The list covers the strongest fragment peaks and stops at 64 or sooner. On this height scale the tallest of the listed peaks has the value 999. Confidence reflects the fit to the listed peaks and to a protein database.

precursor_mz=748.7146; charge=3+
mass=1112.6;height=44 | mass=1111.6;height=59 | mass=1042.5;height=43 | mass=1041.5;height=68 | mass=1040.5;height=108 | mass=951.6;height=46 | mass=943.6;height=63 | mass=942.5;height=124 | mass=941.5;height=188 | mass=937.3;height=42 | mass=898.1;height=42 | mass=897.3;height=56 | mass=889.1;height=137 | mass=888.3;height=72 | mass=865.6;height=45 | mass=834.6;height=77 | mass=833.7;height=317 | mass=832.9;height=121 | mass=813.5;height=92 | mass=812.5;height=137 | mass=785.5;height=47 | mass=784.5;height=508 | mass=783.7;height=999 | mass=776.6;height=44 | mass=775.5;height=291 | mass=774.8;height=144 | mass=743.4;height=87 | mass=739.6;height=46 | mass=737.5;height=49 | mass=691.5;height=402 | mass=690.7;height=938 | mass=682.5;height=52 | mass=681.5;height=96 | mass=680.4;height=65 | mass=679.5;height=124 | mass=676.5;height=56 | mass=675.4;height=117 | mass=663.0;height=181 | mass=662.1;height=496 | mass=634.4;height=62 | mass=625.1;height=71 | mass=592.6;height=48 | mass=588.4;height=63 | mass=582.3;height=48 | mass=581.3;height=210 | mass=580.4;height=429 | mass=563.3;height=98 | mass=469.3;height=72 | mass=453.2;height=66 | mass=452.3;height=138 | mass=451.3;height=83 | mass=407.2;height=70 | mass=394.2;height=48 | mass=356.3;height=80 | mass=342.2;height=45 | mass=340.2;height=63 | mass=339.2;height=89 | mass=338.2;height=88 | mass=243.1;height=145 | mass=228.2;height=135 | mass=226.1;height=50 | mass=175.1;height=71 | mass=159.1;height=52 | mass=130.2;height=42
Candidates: {"(-17.03)-QLLNQVWGPNAVEHSHYLR": "99%"}
Modified residues: cyclisation to pyroglutamate on the N-terminus | Chemical formula: C102H150N30O28 | Precursor error: -0.7 ppm | Bonds covered: 14 of 18 | Precursor neutral mass: 2243.122 Da | Residues whose order the peaks leave open: Q1-L3, P9-N10, Y17-L18
Peak labels:
y1: 175.1
y3: 451.3
y4: 588.4
y5: 675.4
y6: 812.5
y7: 941.5
y8: 1040.5
y9: 1111.6
y11(2+): 662.1
y12(2+): 690.7
y13(2+): 783.7
y14(2+): 832.9
b3: 338.2
b4: 452.3
b5: 580.4
b6: 679.5
b7: 865.6
y12-H2O(2+): 681.5
b5-NH3: 563.3
imm. W: 159.1
b5 13C: 581.3
y5 13C: 676.5
b6 13C: 680.4
y6 13C: 813.5
y7 13C: 942.5
y8 13C: 1041.5
y9 13C: 1112.6

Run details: Protease: trypsin. Instrument used: Orbitrap Fusion. Fragmentation used: HCD. Fragment m/z values are accurate only to about 0.5.